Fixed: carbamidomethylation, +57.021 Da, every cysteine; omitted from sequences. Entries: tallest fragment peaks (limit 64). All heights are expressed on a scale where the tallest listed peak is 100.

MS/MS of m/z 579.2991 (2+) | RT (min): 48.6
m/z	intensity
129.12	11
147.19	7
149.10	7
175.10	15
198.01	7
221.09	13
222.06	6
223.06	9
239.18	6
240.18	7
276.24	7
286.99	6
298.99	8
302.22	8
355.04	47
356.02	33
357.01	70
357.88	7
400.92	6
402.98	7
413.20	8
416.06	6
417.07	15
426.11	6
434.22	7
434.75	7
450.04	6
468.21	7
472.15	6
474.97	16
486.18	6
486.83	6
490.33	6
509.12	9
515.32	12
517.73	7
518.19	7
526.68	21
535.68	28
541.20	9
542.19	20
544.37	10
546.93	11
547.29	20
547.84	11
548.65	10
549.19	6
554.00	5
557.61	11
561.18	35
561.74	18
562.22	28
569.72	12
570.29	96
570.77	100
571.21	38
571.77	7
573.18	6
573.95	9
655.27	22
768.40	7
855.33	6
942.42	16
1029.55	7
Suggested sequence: QSSSLLEHTR - 99%
Modified residues: none | Formula: C47H80N16O18 | Calculated mass: 1156.5836 Da | Error: -0.0 ppm | Intensity explained: 23% | Bonds covered: 9 of 9 | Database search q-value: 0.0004 | From protein: Zinc finger protein 275 (Zfp275, G3X904) | Taxon: Mus musculus | Precursor neutral mass: 1156.584 Da | Order not shown by the fragments: none
Fragment ions:
  175.10 y1
  276.24 y2
  413.20 y3
  542.19 y4
  655.27 y5
  768.40 y6
  855.33 y7
  942.42 y8
  1029.55 y9
  515.32 y9 2+
  198.01 b2-H2O
  486.18 b5-NH3
  570.29 prec-H2O 2+

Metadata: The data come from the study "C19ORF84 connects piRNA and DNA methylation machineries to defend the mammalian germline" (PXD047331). Sample source (organism): Mus musculus. Digest: trypsin. Fragmentation: HCD; instrument: Orbitrap Fusion Lumos. Fragment tolerance: 0.5 m/z.